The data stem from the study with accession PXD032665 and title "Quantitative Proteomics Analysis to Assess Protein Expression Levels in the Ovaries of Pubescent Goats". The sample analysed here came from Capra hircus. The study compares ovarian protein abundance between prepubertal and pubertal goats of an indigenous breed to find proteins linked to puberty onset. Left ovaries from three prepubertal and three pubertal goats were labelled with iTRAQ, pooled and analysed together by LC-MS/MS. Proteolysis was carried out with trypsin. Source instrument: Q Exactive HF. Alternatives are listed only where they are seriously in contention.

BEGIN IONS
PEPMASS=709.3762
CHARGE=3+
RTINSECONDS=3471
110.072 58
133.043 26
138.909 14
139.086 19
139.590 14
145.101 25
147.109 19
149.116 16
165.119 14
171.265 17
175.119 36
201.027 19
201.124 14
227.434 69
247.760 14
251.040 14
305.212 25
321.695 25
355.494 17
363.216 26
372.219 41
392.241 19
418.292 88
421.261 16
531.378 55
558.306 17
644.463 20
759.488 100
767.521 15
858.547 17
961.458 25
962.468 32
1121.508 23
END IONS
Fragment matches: y1 175.12 | y3 421.26 | y4 558.31 | y8 961.46 | y9 1121.51 | b1 418.29 | b2 531.38 | b3 644.46 | b4 759.49 | b5 858.55 | immonium H 110.07 | immonium C(cam) 133.04 | cleaved tag 305.21
Best candidate: (+304.21)-LILDVFC(+57.02)GSQMHFVR
Confidence: secure
Could also be: none in contention
Elemental formula: C89[13C]7H152N25[15N]O24S2
Theoretical neutral mass: 2125.1119 Da
Error: -2.4 ppm
Intensity explained: 53%
Bonds covered: 10 of 14
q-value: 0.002
From protein: Glucose-6-phosphate 1-dehydrogenase (G6PD, A0A452ENU2)
Order not fixed by the main ion series: G8-M11, F13-V14